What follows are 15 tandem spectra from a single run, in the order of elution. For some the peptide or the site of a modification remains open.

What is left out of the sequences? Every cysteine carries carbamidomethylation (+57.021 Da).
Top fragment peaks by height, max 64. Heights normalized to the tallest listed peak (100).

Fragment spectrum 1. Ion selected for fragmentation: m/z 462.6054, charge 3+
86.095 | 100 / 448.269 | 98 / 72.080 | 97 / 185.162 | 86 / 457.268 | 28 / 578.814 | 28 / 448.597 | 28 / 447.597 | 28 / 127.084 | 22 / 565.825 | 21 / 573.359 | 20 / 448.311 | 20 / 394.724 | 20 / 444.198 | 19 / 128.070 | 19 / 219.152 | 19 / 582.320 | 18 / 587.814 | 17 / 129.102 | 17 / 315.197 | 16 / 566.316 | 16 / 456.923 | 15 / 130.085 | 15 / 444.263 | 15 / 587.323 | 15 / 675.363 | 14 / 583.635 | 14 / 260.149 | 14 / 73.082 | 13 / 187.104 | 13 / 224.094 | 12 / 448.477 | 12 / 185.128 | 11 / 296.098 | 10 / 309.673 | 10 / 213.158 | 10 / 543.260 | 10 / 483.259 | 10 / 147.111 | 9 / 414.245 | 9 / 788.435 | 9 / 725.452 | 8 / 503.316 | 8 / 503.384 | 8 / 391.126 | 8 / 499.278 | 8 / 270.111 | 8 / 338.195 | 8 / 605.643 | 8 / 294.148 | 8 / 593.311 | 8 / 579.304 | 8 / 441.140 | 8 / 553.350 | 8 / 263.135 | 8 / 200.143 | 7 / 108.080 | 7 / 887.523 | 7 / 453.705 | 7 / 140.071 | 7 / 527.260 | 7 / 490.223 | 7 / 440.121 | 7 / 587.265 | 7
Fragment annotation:
y1: 147.111
y4: 503.316
y5^2+: 309.673
y6: 675.363
y7: 788.435
y7^2+: 394.724
y8: 887.523
y8^2+: 444.263
y10^2+: 587.323
b2: 213.158
b4: 499.278
y1-H2O: 129.102
y1-NH3: 130.085
y10-NH3^2+: 578.814
a2: 185.162
prec-NH3^3+: 456.923
imm. V: 72.080
imm. L/I: 86.095
imm. V iso1: 73.082
Proposed peptide: VIK[+43.0058]DVLGDKVEK
Conf.: likely

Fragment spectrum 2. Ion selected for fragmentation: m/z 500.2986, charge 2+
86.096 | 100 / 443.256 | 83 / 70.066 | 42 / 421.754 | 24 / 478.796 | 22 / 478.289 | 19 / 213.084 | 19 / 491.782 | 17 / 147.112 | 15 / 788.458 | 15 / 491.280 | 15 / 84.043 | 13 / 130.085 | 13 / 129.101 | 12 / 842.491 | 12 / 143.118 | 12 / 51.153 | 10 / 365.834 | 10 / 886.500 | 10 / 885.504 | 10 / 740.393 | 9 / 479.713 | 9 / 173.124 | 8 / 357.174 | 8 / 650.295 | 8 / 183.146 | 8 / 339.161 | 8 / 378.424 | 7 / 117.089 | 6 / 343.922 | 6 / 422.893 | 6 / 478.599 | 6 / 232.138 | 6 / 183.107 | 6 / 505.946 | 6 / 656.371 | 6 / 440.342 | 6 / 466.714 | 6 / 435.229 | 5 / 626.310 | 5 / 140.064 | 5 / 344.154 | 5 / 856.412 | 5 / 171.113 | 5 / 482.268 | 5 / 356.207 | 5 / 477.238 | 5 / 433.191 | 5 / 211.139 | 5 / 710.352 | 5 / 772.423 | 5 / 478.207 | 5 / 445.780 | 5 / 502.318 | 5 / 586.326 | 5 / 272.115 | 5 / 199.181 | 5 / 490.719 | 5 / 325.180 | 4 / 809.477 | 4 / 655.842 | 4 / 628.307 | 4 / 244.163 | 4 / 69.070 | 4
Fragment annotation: none
Proposed peptide: unassigned

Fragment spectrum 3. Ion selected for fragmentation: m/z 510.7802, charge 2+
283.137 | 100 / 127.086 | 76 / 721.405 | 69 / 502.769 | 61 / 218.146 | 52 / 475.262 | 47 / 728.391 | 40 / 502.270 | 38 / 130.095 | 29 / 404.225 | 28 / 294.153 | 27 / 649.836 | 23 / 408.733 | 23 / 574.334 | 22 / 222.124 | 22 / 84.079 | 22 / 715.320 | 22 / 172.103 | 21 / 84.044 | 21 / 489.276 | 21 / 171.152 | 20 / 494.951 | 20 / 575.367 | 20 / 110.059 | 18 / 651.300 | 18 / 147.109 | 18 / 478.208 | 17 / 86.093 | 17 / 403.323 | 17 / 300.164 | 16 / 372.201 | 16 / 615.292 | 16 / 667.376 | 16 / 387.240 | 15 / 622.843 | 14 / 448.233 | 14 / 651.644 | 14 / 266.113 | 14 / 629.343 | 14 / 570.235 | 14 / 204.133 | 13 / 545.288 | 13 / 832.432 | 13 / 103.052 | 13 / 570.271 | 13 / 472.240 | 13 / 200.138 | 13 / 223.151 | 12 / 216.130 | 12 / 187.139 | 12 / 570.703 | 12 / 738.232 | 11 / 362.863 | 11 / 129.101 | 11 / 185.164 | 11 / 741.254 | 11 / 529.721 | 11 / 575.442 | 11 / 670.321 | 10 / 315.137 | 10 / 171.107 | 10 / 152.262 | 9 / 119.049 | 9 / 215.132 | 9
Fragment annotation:
y2: 218.146
y3: 404.225
y4: 475.262
y5: 574.334
y6: 721.405
b2: 300.164
y1-H2O: 129.101
y2-H2O: 200.138
y7-NH3: 832.432
b2-NH3: 283.137
prec-NH3^2+: 502.270
imm. Q-NH3: 84.044
imm. K-NH3: 84.079
Proposed peptide: K[+43.0058]QFVAWAK
Conf.: very likely
Modifications: carbamylation on K1
Precursor mass error: -9.2 ppm
Explained intensity: 33%
Protein match: Translationally-controlled tumor protein homolog (L484_023512, W9RVE9)

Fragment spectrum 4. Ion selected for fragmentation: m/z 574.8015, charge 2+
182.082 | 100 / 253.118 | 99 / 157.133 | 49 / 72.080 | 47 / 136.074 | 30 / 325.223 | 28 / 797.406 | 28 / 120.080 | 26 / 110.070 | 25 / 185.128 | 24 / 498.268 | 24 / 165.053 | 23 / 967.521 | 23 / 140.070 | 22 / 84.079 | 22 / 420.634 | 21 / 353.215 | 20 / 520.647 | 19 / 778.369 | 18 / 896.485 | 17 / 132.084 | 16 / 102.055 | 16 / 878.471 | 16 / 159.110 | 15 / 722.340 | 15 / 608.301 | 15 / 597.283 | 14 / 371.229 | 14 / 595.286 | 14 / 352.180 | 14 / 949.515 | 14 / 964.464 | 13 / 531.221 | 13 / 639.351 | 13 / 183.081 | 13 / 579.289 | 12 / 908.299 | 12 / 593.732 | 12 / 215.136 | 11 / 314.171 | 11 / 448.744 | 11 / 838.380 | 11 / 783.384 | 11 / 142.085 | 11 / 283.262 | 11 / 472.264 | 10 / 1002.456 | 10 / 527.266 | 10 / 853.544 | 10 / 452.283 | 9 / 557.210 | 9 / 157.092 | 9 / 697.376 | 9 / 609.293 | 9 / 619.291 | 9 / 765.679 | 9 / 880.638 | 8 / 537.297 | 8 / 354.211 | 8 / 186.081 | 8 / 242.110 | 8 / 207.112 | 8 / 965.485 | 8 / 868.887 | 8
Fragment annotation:
y1: 182.082
y2: 253.118
y3: 352.180
y9: 778.369
y11: 964.464
b2: 185.128
b4: 371.229
b10: 797.406
b11: 896.485
b12: 967.521
b4-H2O: 353.215
b6-H2O: 537.297
b11-H2O: 878.471
b12-H2O: 949.515
a2: 157.133
imm. V: 72.080
imm. Y: 136.074
Proposed peptide: LASVPSGGGAVAY
Conf.: likely

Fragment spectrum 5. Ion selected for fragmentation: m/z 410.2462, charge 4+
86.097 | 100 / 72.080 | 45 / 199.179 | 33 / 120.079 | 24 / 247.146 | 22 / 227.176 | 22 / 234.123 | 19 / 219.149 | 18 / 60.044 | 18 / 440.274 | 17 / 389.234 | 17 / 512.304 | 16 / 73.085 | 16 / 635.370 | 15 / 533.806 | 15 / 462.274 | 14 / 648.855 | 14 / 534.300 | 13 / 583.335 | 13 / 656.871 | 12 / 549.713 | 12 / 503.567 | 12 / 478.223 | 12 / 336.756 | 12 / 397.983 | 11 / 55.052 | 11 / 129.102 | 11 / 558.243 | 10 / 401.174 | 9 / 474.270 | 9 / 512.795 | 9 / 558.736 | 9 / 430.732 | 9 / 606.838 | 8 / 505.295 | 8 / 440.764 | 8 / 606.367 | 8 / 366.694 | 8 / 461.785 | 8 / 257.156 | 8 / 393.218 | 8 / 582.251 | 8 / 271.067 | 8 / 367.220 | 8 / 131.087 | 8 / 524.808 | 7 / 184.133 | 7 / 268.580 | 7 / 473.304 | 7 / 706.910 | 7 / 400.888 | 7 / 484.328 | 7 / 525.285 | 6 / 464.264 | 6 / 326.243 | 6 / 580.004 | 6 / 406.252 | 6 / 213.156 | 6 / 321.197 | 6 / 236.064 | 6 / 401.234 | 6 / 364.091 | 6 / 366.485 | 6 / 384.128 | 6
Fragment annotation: none
Proposed peptide: unknown

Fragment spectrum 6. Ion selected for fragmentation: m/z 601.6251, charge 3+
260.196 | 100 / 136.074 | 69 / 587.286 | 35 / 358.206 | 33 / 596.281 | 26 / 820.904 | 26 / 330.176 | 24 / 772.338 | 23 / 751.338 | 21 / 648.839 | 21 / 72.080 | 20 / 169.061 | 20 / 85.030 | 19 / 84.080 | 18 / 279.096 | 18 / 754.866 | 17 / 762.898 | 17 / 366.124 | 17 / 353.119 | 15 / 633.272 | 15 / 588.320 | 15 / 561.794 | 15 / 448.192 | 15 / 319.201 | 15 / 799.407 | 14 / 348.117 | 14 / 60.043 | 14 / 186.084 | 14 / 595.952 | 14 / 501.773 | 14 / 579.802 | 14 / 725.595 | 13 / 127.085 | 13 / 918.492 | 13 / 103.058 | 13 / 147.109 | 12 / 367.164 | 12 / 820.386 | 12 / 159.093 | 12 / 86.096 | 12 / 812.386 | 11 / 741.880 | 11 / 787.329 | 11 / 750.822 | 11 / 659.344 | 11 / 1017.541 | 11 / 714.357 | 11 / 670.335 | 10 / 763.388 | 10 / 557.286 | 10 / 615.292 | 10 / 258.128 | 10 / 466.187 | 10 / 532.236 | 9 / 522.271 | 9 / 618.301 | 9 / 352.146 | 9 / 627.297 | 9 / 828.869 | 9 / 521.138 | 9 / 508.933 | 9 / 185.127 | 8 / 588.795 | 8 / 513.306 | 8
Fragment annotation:
y1: 147.109
y2: 260.196
y5: 659.344
y5^2+: 330.176
y12^2+: 762.898
y13^2+: 820.386
b2: 279.096
b3: 366.124
b7: 787.329
b12^2+: 772.338
b13^2+: 828.869
b3-H2O: 348.117
prec-NH3^3+: 595.952
imm. S: 60.043
imm. V: 72.080
imm. K-NH3: 84.080
imm. L/I: 86.096
imm. Y: 136.074
imm. W: 159.093
prec-NH3^3+ iso1: 596.281
Proposed peptide: YDSVHGQWK[+43.0058]HFDLK
Conf.: likely

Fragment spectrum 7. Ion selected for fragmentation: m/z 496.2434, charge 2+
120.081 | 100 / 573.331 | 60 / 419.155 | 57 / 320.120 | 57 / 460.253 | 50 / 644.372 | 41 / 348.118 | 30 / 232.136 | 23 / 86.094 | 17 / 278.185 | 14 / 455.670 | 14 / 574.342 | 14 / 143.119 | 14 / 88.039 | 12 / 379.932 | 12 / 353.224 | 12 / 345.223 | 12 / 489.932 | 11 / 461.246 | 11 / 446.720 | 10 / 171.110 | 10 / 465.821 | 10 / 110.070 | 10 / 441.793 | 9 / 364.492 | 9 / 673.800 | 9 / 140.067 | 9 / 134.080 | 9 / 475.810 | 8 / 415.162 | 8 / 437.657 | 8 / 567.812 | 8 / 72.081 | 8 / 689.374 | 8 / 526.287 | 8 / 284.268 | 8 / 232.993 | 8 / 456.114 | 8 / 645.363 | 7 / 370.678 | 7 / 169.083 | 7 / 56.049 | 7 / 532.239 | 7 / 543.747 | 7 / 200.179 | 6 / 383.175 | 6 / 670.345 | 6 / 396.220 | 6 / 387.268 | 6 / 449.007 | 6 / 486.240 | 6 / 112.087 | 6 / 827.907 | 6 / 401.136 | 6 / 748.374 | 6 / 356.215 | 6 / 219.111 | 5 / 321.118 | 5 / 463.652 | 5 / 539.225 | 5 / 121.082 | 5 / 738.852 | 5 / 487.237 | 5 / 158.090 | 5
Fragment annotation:
y2: 232.136
y3: 345.223
y4: 460.253
y5: 573.331
y6: 644.372
y7^2+: 396.220
b3: 348.118
b4: 419.155
b5: 532.239
y1-NH3: 158.090
a3: 320.120
prec-H2O^2+: 487.237
int FA: 219.111
imm. L/I: 86.094
imm. D: 88.039
imm. R-NH3: 112.087
imm. F: 120.081
Proposed peptide: [+27.9949]-GDFAIDIGR
Conf.: very likely
Modifications: formylation on the N-terminus
Precursor mass error: -4.8 ppm
Explained intensity: 56%
Protein match: Nucleoside diphosphate kinase (L484_001634, W9SL33)

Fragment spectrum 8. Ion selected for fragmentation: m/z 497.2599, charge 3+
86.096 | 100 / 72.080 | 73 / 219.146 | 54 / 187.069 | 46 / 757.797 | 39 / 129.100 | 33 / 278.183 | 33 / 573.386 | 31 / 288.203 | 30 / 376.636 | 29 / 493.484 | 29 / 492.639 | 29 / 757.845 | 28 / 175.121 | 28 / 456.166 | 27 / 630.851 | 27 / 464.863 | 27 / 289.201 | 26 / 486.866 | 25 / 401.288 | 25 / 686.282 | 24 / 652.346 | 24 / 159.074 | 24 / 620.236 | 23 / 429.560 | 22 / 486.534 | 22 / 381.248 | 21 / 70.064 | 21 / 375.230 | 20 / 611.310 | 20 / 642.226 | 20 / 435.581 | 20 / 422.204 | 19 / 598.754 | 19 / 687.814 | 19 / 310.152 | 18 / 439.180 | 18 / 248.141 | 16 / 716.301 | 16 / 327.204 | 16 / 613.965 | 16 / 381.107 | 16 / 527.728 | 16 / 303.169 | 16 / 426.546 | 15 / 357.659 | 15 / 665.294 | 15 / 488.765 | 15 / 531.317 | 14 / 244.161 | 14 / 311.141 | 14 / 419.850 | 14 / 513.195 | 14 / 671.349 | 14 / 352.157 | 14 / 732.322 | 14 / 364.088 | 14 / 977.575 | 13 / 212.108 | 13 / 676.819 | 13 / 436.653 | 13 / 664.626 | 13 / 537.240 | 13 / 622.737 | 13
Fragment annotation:
y1: 175.121
y2: 288.203
y3: 401.288
y7: 977.575
y10^2+: 652.346
b2: 187.069
b5: 513.195
b6: 642.226
y4-NH3^2+: 278.183
a2: 159.074
int PNDEYL: 732.322
imm. P: 70.064
imm. L/I: 86.096
Proposed peptide: ADPNDEYLK[+43.0058]LLR
Conf.: very likely
Modifications: carbamylation on K9
Precursor mass error: +0.4 ppm
Explained intensity: 26%
Protein match: Annexin (L484_022108, W9QYY2)

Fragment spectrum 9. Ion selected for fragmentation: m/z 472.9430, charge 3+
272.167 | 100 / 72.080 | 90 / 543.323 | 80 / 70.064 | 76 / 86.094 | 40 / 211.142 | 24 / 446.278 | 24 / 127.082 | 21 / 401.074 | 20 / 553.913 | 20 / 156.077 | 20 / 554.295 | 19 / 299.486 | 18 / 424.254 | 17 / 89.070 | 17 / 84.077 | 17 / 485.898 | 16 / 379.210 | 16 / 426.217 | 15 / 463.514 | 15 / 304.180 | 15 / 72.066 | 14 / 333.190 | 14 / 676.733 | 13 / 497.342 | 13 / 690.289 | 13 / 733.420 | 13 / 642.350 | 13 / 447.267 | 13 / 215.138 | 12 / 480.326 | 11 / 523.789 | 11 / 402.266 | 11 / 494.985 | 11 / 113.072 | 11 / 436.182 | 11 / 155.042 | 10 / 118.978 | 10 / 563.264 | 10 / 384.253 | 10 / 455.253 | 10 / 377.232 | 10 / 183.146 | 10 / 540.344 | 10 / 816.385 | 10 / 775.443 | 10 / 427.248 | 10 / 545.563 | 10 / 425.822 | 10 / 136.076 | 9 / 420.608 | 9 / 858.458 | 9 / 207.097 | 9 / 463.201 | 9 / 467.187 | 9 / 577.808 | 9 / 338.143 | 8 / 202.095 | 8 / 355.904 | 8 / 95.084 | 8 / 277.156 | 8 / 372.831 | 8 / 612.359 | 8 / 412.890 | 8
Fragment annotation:
y3: 333.190
y4: 446.278
y5: 543.323
y5^2+: 272.167
y7^2+: 379.210
b3: 384.253
b4: 497.342
b6: 775.443
b4-NH3: 480.326
int LY: 277.156
imm. P: 70.064
imm. V: 72.080
imm. L/I: 86.094
imm. Y: 136.076
Proposed peptide: VLK[+43.0058]LYDVPLSAR
Conf.: likely
Also possible: [+43.0058]-VLKLYDVPLSAR (long shot)
Too few site-determining ions to place the modification firmly.
Protein match: Monothiol glutaredoxin-S15 (L484_005131, W9QF66)

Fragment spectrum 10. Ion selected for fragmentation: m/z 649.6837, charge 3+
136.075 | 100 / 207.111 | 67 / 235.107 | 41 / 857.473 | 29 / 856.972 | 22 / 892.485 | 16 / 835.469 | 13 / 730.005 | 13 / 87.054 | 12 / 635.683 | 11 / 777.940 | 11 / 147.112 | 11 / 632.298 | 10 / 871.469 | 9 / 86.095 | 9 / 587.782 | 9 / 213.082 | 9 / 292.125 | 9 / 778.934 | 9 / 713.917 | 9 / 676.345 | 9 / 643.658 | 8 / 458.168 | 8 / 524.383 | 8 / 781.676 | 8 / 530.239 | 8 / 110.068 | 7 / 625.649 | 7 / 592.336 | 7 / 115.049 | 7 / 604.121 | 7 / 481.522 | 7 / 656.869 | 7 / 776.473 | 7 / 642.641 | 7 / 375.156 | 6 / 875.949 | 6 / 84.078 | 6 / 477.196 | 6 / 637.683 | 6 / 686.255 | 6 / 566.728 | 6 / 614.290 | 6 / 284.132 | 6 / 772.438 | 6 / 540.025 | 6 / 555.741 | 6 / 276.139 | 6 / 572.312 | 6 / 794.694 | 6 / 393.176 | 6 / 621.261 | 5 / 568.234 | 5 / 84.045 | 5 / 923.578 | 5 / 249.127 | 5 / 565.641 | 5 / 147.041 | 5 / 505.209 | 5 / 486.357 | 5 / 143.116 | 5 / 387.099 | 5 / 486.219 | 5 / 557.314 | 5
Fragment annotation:
y1: 147.112
y4: 486.357
y11^2+: 656.869
y13^2+: 777.940
y15^2+: 856.972
y16^2+: 892.485
b2: 235.107
b3: 292.125
b4: 393.176
a2: 207.111
imm. E-H2O: 84.045
imm. L/I: 86.095
imm. N: 87.054
imm. Y: 136.075
y15^2+ iso1: 857.473
Proposed peptide: YAGTELEFNGAK[+43.0058]HLILK
Conf.: long shot
Also possible: YAGTELEFNGAKHLILK[+43.0058] (long shot)
Too few site-determining ions to place the modification firmly.

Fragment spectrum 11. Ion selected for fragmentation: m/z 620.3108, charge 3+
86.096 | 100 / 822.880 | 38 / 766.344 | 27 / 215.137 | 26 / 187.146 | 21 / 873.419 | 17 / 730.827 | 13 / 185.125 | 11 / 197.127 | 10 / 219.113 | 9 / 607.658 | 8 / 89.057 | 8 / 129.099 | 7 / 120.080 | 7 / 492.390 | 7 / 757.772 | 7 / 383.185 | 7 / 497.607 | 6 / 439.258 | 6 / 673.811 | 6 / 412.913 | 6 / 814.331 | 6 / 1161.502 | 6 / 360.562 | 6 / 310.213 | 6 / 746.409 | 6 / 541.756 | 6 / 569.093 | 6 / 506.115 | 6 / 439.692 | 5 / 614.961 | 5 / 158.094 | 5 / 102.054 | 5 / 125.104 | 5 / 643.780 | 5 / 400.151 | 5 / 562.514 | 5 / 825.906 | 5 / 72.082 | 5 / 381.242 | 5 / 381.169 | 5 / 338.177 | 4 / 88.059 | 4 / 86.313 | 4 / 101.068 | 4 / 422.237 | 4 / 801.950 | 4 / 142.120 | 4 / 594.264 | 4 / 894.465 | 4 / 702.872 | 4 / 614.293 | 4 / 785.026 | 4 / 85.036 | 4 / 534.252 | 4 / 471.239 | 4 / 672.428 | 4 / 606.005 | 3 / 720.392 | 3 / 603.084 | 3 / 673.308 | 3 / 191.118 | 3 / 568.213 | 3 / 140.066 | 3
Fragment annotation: none
Proposed peptide: not identified

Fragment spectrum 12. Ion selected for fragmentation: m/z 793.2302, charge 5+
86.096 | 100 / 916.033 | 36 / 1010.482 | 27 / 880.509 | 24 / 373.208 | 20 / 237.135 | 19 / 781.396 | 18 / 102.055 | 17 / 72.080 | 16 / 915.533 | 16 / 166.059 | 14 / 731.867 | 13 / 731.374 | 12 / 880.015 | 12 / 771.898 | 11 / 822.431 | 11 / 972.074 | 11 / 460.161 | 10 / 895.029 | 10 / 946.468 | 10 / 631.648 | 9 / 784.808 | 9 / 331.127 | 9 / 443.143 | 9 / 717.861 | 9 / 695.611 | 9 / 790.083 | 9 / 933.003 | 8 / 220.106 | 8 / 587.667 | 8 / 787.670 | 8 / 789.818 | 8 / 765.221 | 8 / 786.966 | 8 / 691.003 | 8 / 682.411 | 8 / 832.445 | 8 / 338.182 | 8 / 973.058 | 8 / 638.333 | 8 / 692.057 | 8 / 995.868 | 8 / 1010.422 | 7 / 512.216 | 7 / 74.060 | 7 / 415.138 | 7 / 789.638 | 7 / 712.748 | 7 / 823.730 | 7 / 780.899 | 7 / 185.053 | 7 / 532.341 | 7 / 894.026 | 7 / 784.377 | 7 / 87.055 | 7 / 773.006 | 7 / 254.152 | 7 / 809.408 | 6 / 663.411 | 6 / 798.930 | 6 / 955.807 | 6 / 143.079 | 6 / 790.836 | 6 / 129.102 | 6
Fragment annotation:
y1^2+: 74.060
y3: 373.208
y6: 682.411
y13^2+: 786.966
y15^2+: 880.015
y16^2+: 915.533
y17^2+: 972.074
b2: 237.135
b3: 338.182
b6: 663.411
b13^2+: 731.374
b14^2+: 780.899
b18^2+: 1010.482
y1-H2O: 129.102
b14-H2O^2+: 771.898
b15-H2O^2+: 822.431
prec-NH3^5+: 789.818
int TND: 331.127
imm. V: 72.080
imm. L/I: 86.096
imm. N: 87.055
imm. E: 102.055
y15^2+ iso1: 880.509
Proposed peptide: VHTVLISTQHDETVTNDEIAADLK[+43.0058]EHVIKPVIPEK
Conf.: long shot
Also possible: VHTVLISTQHDETVTNDEIAADLKEHVIK[+43.0058]PVIPEK (long shot)
Too few site-determining ions to place the modification firmly.

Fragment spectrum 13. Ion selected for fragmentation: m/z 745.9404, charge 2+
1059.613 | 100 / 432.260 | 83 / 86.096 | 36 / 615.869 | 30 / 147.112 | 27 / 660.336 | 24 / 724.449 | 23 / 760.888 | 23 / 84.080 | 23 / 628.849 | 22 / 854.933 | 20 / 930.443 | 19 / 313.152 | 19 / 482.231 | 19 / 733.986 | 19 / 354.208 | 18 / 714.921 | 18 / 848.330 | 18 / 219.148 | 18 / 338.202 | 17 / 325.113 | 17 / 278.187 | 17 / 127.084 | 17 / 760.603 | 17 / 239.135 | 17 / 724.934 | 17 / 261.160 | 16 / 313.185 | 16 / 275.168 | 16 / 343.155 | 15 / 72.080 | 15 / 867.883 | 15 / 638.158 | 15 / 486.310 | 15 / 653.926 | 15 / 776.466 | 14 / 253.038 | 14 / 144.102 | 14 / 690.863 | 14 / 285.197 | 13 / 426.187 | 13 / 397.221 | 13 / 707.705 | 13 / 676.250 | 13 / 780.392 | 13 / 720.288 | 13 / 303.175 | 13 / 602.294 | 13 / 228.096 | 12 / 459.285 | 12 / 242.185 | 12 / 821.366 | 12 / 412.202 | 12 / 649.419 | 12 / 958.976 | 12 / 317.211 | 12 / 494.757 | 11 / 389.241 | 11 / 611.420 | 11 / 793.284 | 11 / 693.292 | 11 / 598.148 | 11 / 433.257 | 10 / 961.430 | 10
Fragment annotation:
y1: 147.112
y2: 275.168
y7: 776.466
y10: 1059.613
y11^2+: 615.869
b2: 261.160
b3: 432.260
imm. V: 72.080
imm. K-NH3: 84.080
imm. L/I: 86.096
Proposed peptide: FLK[+43.0058]PSVAGFLLQK
Conf.: toss-up

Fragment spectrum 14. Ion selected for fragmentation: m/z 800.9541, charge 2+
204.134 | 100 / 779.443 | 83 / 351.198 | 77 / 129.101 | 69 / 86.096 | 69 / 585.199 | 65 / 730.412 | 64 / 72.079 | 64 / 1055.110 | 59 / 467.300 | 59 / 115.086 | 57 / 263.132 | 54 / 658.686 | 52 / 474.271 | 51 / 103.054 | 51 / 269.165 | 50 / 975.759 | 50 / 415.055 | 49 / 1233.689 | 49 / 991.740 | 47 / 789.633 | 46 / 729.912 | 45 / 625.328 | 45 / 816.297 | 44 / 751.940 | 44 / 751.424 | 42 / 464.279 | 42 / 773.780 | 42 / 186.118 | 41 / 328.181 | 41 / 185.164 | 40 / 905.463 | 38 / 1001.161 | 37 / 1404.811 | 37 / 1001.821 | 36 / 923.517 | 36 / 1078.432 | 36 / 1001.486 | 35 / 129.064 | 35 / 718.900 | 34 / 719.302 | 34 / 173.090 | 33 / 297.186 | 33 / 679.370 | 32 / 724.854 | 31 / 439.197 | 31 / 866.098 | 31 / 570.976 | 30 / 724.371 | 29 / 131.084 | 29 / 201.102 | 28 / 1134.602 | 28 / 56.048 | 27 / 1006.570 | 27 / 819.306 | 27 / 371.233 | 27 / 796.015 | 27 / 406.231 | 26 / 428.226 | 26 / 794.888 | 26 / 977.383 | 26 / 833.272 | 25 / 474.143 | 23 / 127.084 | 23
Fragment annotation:
y2: 204.134
y3: 351.198
y4: 464.279
y6: 679.370
y9: 1006.570
y10: 1134.602
y11: 1233.689
y12: 1404.811
y13^2+: 751.424
b4: 467.300
y1-H2O: 129.101
b13-H2O^2+: 718.900
int PK[+43.0058]VQE: 625.328
imm. V: 72.079
imm. L/I: 86.096
Proposed peptide: VPK[+43.0058]VQEVVSQIFGK
Conf.: likely
Also possible: [+43.0058]-VPKVQEVVSQIFGK (long shot)
Too few site-determining ions to place the modification firmly.
Protein match: Heat shock 70 kDa protein, mitochondrial (L484_014800, W9SKK5)

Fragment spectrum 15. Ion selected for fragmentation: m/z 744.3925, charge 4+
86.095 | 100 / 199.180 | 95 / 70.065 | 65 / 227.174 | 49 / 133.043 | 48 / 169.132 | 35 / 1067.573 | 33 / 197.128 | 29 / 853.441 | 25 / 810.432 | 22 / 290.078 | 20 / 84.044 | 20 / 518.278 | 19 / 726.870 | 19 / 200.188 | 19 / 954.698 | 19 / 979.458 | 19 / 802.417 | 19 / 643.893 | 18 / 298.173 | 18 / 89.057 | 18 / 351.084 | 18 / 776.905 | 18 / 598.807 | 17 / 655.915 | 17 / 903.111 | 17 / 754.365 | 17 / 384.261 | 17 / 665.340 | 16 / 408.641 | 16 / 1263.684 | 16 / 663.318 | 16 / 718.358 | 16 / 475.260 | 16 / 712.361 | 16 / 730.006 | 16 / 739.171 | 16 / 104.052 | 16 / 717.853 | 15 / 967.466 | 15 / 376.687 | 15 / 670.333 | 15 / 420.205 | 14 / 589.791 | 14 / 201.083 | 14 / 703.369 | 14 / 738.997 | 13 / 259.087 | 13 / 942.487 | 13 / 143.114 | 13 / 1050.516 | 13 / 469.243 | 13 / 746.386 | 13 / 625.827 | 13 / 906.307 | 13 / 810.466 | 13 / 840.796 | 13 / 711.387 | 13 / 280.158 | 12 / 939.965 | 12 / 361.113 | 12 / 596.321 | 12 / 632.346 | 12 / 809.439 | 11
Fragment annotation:
y6: 754.365
y7: 853.441
y9: 1067.573
y11: 1263.684
y11^2+: 632.346
y12^2+: 712.361
b2: 227.174
b8: 802.417
b14-NH3^2+: 703.369
a2: 199.180
int PVT: 298.173
int AEC: 361.113
imm. P: 70.065
imm. E-H2O: 84.044
imm. L/I: 86.095
imm. M: 104.052
imm. C(cam): 133.043
Proposed peptide: LIMGSVSNHVISLAECPVTIVKDSSFK[+43.0058]
Conf.: long shot

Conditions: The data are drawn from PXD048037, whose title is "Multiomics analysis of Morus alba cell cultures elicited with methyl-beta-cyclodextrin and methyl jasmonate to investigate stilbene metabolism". The sample originates from Morus alba. The sample: material: suspension culture cells; extract: total protein, phenol extraction, tryptic digest. The proteins underwent trypsin digestion. MS2 spectra: CID, acquired on 6550 iFunnel Q-TOF LC/MS.